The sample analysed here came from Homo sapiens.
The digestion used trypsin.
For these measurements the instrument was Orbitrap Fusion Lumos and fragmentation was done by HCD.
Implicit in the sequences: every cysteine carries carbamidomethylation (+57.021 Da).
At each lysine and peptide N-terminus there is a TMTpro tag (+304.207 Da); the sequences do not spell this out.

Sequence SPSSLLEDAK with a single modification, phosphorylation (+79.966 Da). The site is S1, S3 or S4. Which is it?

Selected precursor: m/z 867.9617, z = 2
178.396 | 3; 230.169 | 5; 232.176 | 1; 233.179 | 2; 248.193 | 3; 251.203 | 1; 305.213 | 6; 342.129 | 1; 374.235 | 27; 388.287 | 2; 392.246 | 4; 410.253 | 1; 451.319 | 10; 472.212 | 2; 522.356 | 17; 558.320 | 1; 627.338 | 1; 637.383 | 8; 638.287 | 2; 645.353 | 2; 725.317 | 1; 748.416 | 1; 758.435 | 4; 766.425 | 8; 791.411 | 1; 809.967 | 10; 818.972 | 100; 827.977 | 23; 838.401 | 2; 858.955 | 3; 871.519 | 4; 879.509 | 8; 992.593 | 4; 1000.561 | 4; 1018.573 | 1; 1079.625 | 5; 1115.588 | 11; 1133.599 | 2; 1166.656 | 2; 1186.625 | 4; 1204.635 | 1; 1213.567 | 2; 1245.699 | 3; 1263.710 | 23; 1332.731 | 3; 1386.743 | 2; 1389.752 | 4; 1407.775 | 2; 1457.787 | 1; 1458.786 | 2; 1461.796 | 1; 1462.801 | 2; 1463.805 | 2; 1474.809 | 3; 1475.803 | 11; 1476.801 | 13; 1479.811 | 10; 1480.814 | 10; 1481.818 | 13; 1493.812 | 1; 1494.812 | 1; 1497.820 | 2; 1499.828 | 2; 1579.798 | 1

The fragment evidence, b1+ at 472.212, y8+ at 1166.656 and y9+ at 1263.710, agrees with S1 but not with S3. Fits S1, not S4: y7+ at 1079.625, y8+ at 1166.656 and y9+ at 1263.710. The modification is assigned to S1: S(ph)PSSLLEDAK.

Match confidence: 99%
Annotated peaks:
305.213  whole tag
451.319  y1+
472.212  b1+
522.356  y2+
558.320  b3-H3PO4+
627.338  internal-PSSLLE
637.383  y3+
638.287  b3-H2O+
645.353  b4-H3PO4+
725.317  b4-H2O+
748.416  y4-H2O+
758.435  b5-H3PO4+
766.425  y4+
818.972  precursor-H3PO4++
838.401  b5-H2O+
858.955  precursor-H2O++
871.519  b6-H3PO4+
879.509  y5+
992.593  y6+
1000.561  b7-H3PO4+
1079.625  y7+
1115.588  b8-H3PO4+
1166.656  y8+
1186.625  b9-H3PO4+
1213.567  b8+
1245.699  y9-H2O+
1263.710  y9+